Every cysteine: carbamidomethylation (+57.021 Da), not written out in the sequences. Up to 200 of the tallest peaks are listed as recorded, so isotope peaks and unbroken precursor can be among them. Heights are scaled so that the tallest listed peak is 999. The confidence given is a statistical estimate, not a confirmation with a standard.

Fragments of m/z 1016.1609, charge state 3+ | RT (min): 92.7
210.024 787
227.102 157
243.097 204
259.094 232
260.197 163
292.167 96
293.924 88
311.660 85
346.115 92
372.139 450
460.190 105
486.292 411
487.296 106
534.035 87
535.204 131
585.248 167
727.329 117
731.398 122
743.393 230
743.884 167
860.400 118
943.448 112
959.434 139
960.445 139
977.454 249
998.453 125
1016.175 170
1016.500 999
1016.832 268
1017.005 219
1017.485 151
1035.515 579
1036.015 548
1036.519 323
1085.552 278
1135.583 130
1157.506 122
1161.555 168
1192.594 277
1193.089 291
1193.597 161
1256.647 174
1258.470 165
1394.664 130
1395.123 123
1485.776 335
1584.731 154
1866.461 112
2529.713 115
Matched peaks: 227.102: int(PE); 243.097: b2; 259.094: int(EE); 260.197: y2; 292.167: int(YK); 372.139: b3; 486.292: y4; 487.296: y4 13C; 535.204: b4; 585.248: int(PEQET); 731.398: y7; 743.393: y14^2; 943.448: b16^2; 959.434: b8-H2O; 960.445: b8-H2O 13C; 977.454: b8; 1035.515: y19^2; 1036.015: y19^2 13C; 1036.519: y19^2 13C2; 1135.583: y21^2; 1161.555: y11; 1192.594: y22^2; 1193.089: y22^2 13C; 1193.597: y22^2 13C2; 1256.647: y23^2; 1485.776: y14
Putative peptide: (ac)-AEEYKNTVPEQETPKVATEESSAPEIK (good)
Calculated mass: 3045.4666 Da
Precursor error: -1.9 ppm
Intensity explained: 56%
Protein's organism: Arabidopsis thaliana
Observed mass: 3045.461 Da
Residues the ladder does not order: A1-E2, T7-V8, P9-T13, P14-V16, A17-E20, S21-A23, P24-E25, I26-K27

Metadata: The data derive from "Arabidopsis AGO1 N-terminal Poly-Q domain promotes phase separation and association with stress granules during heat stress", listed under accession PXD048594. Taxon: Arabidopsis thaliana. The sample: material: seedlings, GFP immunoprecipitate. The proteins were cleaved with trypsin. Data were collected on Q Exactive Plus.